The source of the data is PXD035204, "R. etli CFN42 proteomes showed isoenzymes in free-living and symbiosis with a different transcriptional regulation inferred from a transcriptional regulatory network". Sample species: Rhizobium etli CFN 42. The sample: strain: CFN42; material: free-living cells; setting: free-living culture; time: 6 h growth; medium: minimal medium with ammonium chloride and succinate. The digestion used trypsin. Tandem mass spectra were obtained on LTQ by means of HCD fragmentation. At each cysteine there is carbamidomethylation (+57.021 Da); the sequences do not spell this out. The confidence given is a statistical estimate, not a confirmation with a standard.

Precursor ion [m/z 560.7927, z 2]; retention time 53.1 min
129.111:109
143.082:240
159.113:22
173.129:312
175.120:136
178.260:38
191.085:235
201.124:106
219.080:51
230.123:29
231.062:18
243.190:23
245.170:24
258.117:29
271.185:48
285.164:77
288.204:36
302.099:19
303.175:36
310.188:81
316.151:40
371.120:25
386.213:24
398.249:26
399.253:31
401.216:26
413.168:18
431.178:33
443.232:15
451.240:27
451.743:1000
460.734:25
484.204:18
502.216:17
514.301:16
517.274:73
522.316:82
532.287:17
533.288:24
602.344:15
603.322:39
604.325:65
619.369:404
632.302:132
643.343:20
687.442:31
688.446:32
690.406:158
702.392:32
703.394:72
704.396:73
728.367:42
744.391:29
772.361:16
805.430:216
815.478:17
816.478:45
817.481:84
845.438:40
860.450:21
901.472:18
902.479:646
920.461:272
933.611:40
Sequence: SLDDAPPHIR, probability 0.99
Modified residues: none | Calculated monoisotopic mass: 1119.5673 Da | Precursor mass error: +3.2 ppm | Share of listed intensity explained: 36% | Cleavages seen: 8 of 9 | Protein: tRNA and rRNA cytosine-C5-methylase (RNA methyltransferase) protein (sun, Q2KDF9) | Taxon: Rhizobium etli
Explained peaks: a2 at 173.129, y1 at 175.120, b2 at 201.124, y2 at 288.204, DDA internal at 302.099, y5^2 at 310.188, b3 at 316.151, b4-H2O at 413.168, b4 at 431.178, y8^2 at 460.734, b5-H2O at 484.204, b5 at 502.216, y9^2 at 517.274, y4 at 522.316, y5-NH3 at 602.344, y5 at 619.369, y6 at 690.406, y7 at 805.430, y8 at 920.461